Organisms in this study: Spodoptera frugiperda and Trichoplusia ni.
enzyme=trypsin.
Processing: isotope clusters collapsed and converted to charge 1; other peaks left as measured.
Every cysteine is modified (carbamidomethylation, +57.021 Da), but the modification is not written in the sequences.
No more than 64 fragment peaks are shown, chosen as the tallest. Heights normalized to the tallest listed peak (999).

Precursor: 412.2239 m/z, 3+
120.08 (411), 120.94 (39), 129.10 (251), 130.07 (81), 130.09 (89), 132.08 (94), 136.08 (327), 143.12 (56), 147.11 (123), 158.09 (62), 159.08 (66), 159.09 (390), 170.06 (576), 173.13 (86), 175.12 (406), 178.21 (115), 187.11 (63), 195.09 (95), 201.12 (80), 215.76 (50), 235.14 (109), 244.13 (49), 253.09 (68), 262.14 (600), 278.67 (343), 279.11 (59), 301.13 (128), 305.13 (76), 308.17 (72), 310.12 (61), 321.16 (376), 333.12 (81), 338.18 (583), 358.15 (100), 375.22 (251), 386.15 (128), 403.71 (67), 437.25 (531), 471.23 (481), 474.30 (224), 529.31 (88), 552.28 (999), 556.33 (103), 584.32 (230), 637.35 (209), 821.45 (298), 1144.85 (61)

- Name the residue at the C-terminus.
  Residue: arginine (R).

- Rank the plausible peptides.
  LYHGIVDVYR (confidence 0.99)

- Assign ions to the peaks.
  136.08 [imm. Y], 158.09 [y1-NH3+], 175.12 [y1+], 195.09 [internal HG], 301.13 [internal YH], 308.17 [internal HGI], 321.16 [y2-NH3+], 338.18 [y2+], 358.15 [internal YHG], 437.25 [y3+], 471.23 [b4+], 552.28 [y4+], 556.33 [a5+], 584.32 [b5+], 821.45 [y7+]

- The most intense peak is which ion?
  The annotation at m/z 552.28 is y4+, which stands for the last 4 residues (DVYR), charge 1+.

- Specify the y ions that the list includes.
  y1, y2, y3, y4 and y7.

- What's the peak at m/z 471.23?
  The ion b4+ gives the peak at m/z 471.23; it corresponds to the first 4 residues (LYHG), charge 1+.